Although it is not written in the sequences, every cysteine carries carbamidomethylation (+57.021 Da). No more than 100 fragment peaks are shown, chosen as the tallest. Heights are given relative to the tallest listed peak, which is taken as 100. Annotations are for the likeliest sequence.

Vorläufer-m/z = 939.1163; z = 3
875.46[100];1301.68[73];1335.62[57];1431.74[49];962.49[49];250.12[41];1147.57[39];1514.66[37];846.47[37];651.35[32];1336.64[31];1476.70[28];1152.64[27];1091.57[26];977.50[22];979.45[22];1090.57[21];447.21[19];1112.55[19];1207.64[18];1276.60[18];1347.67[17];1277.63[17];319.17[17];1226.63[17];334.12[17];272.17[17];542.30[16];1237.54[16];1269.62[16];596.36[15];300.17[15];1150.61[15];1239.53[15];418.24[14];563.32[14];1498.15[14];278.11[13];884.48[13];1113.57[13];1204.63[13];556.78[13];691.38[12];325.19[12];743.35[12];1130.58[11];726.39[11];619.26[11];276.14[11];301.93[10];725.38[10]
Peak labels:
y3 +SGR	319.17
y4 +V	418.24
y8	846.47
y9 +M	977.50
y11 +NL	1204.63
y12 +P	1301.68
y12++	651.35
y22++	1269.62
b2 +NY	278.11
b10	1239.53
b12 +FQ	1514.66
a2	250.12
int(PNL)	325.19
ID: NYPDDRTVYDFQPNLMSDLLVSGR
Assignment confidence: 90%
Theoretical neutral mass: 2814.3283 Da; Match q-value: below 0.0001; Source protein: Immunity MXAN-0049 protein domain-containing protein (MXAN_0046, Q1DG94); Protein positions: 68-91; Species: Myxococcus xanthus; Measured neutral mass: 2814.327 Da
Probable co-eluting peptide: EIGDQTVLQQLLEAEGQSPSQSTLSR/3 at m/z 938.81, with y5 563.32, y6 691.38, y8 875.46, y9 962.49, b10 1112.55, y11 1147.57, y14 1476.70

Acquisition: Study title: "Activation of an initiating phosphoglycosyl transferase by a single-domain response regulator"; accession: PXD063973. Derived from Myxococcus xanthus DK 1622. Sample details: strain: DK1622 background; material: cells. The digesting enzyme was trypsin. Instrument used: Orbitrap Exploris 480. Fragmentation used: HCD.